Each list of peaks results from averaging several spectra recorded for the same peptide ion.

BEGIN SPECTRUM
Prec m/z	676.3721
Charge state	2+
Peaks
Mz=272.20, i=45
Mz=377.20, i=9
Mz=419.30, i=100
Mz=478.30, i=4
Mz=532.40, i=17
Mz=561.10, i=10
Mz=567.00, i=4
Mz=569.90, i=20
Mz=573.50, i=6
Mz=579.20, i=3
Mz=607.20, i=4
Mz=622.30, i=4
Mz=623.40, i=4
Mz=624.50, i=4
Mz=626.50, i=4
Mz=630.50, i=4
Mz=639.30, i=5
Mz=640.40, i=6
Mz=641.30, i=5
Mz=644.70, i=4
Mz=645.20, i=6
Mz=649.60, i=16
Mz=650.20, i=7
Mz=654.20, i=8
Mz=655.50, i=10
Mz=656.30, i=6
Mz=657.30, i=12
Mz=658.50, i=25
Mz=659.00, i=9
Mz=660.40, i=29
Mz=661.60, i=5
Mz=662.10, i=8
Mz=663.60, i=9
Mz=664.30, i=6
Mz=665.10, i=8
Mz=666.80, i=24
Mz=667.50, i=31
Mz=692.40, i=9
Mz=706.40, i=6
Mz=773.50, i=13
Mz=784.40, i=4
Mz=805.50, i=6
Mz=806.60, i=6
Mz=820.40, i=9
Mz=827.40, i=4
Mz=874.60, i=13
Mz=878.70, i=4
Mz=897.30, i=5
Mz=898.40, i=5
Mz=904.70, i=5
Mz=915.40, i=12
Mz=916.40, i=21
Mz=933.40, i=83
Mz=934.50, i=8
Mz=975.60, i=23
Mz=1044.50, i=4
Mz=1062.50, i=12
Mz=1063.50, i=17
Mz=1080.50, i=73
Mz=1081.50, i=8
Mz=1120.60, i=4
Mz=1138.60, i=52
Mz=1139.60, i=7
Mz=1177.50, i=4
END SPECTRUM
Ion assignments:
ion	m/z
y2	272.20
y3	419.30
y4	532.40
y5	660.40
y6	773.50
y7	874.60
y8	975.60
y9	1138.60
y9 2+	569.90
b3	377.20
b4	478.30
b5	579.20
b6	692.40
b7	820.40
b8	933.40
b9	1080.50
y9-H2O	1120.60
b9-H2O	1062.50
b9-NH3	1063.50
prec-H2O 2+	667.50
y5 isotope	661.60
b8 isotope	934.50
b9 isotope	1081.50
y9 isotope	1139.60
Match: NVYTTLQLFPR - very high
Elemental formula: C63H98N16O17; Monoisotopic mass: 1350.7296 Da; Intensity explained: 66%; Backbone bonds with an ion: 8 of 10; Protein: UPF0674 endoplasmic reticulum membrane protein C2G5.01 (SPBC2G5.01, O94280); Residues: 124-134; Residues the ladder does not order: N1-V2, P10-R11

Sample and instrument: Species sampled: Schizosaccharomyces pombe. Acquired with CID fragmentation. Expect fragment mass errors of up to 0.5 m/z.